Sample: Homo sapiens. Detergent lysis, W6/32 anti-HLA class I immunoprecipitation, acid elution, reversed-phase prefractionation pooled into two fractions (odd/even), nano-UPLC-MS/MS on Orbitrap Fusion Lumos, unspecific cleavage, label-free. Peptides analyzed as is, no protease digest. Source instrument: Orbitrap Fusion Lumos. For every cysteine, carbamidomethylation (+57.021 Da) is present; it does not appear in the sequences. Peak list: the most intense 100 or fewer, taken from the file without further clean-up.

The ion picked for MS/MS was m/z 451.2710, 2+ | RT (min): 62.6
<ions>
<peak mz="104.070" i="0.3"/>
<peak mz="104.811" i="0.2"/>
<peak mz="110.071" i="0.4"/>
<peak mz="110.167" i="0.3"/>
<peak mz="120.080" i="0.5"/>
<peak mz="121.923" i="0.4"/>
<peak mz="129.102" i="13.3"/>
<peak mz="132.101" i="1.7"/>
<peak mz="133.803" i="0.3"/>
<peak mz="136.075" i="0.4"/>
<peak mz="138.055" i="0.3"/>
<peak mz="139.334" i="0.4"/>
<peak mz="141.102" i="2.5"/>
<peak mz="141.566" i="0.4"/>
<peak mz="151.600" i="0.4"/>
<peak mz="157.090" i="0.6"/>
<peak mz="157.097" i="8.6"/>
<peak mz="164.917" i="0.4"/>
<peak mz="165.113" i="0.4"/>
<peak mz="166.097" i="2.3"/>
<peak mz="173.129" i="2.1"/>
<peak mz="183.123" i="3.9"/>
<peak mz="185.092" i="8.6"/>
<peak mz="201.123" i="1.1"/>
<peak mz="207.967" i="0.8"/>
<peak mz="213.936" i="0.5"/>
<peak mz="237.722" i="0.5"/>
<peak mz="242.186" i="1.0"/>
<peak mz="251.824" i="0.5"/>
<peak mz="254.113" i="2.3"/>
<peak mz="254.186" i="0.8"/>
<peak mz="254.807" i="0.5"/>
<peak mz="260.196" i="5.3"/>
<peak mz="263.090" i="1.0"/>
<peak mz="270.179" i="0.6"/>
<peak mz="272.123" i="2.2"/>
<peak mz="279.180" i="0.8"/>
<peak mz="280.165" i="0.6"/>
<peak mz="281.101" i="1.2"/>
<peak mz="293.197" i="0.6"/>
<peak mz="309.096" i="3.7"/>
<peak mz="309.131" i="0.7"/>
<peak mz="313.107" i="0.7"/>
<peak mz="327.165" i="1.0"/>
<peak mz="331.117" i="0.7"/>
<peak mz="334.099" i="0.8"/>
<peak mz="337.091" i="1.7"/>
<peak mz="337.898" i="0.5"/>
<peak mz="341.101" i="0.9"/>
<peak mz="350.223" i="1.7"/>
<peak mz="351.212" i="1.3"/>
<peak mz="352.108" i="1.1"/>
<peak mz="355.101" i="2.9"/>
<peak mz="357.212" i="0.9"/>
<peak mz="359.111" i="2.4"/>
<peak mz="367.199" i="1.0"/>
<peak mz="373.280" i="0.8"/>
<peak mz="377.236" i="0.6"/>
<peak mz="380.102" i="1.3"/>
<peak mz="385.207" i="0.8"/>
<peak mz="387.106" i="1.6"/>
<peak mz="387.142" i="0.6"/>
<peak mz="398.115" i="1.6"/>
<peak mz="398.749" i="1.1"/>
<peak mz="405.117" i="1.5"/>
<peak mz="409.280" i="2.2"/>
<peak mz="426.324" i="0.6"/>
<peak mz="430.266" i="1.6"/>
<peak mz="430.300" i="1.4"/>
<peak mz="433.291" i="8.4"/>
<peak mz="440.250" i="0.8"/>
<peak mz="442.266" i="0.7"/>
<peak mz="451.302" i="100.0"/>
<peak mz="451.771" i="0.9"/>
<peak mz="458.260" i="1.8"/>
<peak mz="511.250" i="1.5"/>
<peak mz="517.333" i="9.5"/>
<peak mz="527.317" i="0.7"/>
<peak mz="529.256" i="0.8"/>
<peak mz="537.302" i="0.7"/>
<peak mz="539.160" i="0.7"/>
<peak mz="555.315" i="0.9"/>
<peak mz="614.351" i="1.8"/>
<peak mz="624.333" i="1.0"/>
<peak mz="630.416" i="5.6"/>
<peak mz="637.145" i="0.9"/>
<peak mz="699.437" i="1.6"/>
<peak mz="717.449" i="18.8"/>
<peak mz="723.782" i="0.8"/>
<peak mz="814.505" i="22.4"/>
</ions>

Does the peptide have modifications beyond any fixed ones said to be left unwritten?
The answer is no.

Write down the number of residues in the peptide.
9 residues in total.

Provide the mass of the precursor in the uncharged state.
Taking the proton mass 1.00728 off the m/z and then multiplying by 2 gives 900.527 Da.

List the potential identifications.
SPSLSGLKL
Assignment confidence: 99%

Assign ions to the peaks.
  132.101 y1
  260.196 y2
  373.280 y3
  430.300 y4
  517.333 y5
  630.416 y6
  717.449 y7
  814.505 y8
  185.092 b2
  272.123 b3
  385.207 b4
  529.256 b6
  242.186 y2-18
  699.437 y7-18
  350.223 y7-18^2
  398.749 y8-18^2
  254.113 b3-18
  367.199 b4-18
  511.250 b6-18
  624.333 b7-18
  157.097 a2
  357.212 a4
  442.266 parent-18^2
  173.129 internal-SL-28
  201.123 internal-SL
  555.315 internal-PSLSGL